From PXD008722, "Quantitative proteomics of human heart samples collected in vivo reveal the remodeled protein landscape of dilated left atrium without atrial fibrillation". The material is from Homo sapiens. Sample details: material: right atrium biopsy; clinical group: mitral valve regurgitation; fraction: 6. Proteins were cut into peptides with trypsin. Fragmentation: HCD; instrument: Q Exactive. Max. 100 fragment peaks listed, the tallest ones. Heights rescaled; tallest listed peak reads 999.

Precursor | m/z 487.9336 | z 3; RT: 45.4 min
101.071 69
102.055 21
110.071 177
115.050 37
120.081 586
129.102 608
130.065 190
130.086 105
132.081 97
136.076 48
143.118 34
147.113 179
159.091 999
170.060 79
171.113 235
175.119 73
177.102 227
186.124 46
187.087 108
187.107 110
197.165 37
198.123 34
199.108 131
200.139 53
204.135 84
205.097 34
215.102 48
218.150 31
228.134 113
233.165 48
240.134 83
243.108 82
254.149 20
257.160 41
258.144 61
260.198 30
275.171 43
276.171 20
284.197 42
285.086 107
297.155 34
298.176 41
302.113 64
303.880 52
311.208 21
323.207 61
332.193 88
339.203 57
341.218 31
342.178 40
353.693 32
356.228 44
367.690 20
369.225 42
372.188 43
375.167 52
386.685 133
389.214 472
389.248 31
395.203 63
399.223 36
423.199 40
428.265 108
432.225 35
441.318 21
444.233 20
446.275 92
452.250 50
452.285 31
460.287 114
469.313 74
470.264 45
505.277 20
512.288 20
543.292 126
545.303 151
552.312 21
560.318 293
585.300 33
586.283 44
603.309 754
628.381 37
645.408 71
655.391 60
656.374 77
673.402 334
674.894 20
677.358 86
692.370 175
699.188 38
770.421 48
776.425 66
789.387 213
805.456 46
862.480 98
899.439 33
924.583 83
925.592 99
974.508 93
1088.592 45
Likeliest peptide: GFKLNIWDVGGQK (prob. 99%)
Modifications: none
Error: +0.9 ppm
Bond coverage: 10 of 12
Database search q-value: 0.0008
Source protein: ADP-ribosylation factor-like protein 2 (ARL2, P36404)
Position in protein: 59-71
Order taken from the database: G1-F2, K3-L4
Peak annotations:
147.113: y1
275.171: y2
332.193: y3
389.214: y4
603.309: y6
789.387: y7
205.097: b2
446.275: b4
560.318: b5
673.402: b6
974.508: b8
129.102: y1-18
130.086: y1-17
257.160: y2-18
258.144: y2-17
372.188: y4-17
585.300: y6-18
586.283: y6-17
386.685: y7-17^2+
187.087: b2-18
428.265: b4-18
543.292: b5-17
655.391: b6-18
656.374: b6-17
177.102: a2
645.408: a6
115.050: GG internal
187.107: DV-28 internal
200.139: LN-28 internal
215.102: DV internal
228.134: LN internal
243.108: GGQ internal
276.171: FK internal
302.113: WD internal
341.218: LNI internal
342.178: VGGQ internal
356.228: KLN internal
469.313: KLNI internal
101.071: imm Q
120.081: imm F
159.091: imm W